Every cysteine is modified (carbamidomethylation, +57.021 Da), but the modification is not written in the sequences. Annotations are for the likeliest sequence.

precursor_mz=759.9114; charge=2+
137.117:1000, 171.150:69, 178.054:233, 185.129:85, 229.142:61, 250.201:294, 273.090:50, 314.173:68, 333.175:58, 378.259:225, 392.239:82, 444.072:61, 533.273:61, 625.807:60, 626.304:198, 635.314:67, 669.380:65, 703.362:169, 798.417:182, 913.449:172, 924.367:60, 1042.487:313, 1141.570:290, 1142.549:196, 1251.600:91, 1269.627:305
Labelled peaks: y1 at 185.129, y4 at 533.273, y5 at 669.380, y6 at 798.417, y7 at 913.449, y8 at 1042.487, y9 at 1141.570, y10 at 1269.627, y10 2+ at 635.314, y11 2+ at 703.362, b2 at 250.201, b3 at 378.259, y10-H2O at 1251.600, y10-H2O 2+ at 626.304
Peptide candidates:
- LK(+8)QVEDEK(+8)NSFR(+10) 0.99
Modifications: a heavy SILAC label on K2, a heavy SILAC label on K8 and a heavy SILAC label on R12
Elemental formula: C46[13C]18H105N11[15N]8O22
Monoisotopic mass: 1517.8048 Da
Cleavages seen: 9 of 11
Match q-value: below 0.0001
Precursor neutral mass: 1517.808 Da
Residues whose order the peaks leave open: N9-F11

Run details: SILAC-labeled Huh7.5 cells, biotin labeling, streptavidin pull-down of mixed light/heavy lysates, SDS-PAGE and in-gel trypsin digestion; nanoAcquity C18 60 min gradient, Q Exactive DDA top15 HCD. The peptides result from digestion with trypsin. Instrument used: Q Exactive. Fragmentation used: HCD.